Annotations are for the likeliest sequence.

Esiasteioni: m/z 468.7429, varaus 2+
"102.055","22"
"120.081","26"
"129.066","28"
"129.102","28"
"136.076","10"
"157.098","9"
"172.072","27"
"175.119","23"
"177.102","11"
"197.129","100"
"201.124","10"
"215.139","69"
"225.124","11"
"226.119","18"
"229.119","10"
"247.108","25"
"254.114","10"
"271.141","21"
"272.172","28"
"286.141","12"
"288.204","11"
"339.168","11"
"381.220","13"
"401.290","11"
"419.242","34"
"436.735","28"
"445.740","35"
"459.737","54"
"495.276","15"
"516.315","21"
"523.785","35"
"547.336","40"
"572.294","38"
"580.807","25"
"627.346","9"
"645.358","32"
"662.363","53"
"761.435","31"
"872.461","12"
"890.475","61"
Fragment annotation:
459.737 p-H2O^2+
645.358 y(5)
175.119 y(1)
102.055 E immonium
516.315 y(4)
288.204 y(2)
401.290 y(3)
136.076 Y immonium
627.346 y(5)-H2O
Suggested sequence: QYEDILR
Confidence: 99%
Modifications: none
Monoisotopic mass: 935.4712 Da
Precursor mass error: +0.0 ppm
Bond coverage: 5 of 6
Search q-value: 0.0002
Source protein: Peptidoglycan glycosyltransferase (Celly_0779, F0RCD4)
Measured neutral mass: 935.471 Da
Order not shown by the fragments: Q1-Y2
Likely interfering peptide: EINGVEVDKFPR, 3+, precursor 468.25. Ions: y(2) 272.172, y(3) 419.242, y(4) 547.336, y(5) 662.363, y(6) 761.435, y(7) 890.475

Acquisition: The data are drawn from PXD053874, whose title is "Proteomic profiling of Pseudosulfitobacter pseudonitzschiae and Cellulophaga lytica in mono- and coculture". The study's record names Cellulophaga lytica and Pseudosulfitobacter pseudonitzschiae. The sample: material: cells from agar colonies; medium: RMAR agar (1.2% agar). Digestion of the proteins employed trypsin. Instrument = Orbitrap Exploris 480; fragmentation = HCD.